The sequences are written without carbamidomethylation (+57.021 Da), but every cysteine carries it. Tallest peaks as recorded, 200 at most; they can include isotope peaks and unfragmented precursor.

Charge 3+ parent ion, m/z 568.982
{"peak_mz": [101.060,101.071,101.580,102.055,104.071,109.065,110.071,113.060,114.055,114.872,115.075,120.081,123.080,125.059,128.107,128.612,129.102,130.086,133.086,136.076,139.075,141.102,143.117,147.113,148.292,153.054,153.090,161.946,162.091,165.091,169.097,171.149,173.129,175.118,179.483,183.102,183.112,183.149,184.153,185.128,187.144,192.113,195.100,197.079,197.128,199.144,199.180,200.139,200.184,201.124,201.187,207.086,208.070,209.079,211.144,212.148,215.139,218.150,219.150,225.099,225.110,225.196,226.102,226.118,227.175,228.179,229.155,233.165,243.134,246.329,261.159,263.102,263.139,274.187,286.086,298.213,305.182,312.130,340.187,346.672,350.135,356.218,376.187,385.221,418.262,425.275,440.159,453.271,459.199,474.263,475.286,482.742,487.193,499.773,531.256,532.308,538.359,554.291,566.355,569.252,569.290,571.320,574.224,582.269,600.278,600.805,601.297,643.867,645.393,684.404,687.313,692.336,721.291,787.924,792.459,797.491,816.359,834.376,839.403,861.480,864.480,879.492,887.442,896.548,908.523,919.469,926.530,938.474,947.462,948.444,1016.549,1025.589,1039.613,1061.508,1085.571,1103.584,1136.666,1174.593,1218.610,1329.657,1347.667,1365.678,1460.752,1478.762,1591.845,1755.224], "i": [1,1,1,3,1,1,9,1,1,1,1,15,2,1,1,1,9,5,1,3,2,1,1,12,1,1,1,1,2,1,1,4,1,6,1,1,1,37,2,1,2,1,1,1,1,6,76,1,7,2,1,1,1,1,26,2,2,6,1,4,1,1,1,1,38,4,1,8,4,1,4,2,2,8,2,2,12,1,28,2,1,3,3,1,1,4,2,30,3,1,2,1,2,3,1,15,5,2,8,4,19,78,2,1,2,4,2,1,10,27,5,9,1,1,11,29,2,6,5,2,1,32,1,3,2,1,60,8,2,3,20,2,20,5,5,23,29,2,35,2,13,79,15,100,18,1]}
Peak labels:
imm(H)	110.071
imm(F)	120.081
y_1-H2O	129.102
y_1-NH3	130.086
y_1	147.113
a_2	199.180
y_2-H2O	200.139
a_2 isotope	200.184
y_2-NH3	201.124
a_2 2nd isotope	201.187
int(SH-H2O)	207.086
y_2	218.150
int(SH)	225.099
int(SH) isotope	226.102
b_2	227.175
b_2 isotope	228.179
int(IF-CO)	233.165
int(IF)	261.159
int(FD)	263.102
y_3	305.182
int(SHS)	312.130
int(FDS)	350.135
int(IFD)	376.187
y_4	418.262
int(SHSF)	459.199
y_5	475.286
int(FDSH)	487.193
y_10-H2O^2	499.773
y_6	532.308
y_12-H2O^2	600.805
y_12-NH3^2	601.297
y_7	645.393
y_8	792.459
y_9-H2O	861.480
y_9	879.492
y_10	1016.549
y_11-H2O	1085.571
y_11	1103.584
y_12	1218.610
y_13-H2O	1347.667
y_13	1365.678
y_14-H2O	1460.752
y_14	1478.762
y_15	1591.845
Leading candidate: LLIFDSHSFLGGLSAK
Estimated probability: 99%
Modified residues: none
Calculated mass: 1703.9247 Da
Matched intensity: 52%
Backbone bonds with an ion: 15 of 15
Precursor neutral mass: 1703.924 Da
Stretches of unproven order: none

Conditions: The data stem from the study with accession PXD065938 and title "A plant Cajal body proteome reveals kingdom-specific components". In terms of species, the sample is from Nicotiana benthamiana. Experimental condition: material: leaf nuclear fractions and isolated Cajal bodies; extract: fluorescence-activated sorted nuclei and particles, crosslink reversed; method: label-free, Orbitrap Exploris 480, top20 HCD; pooled peak list. Cleaved with trypsin. Where isotope peaks gave a fragment's charge, it was converted to its singly charged m/z.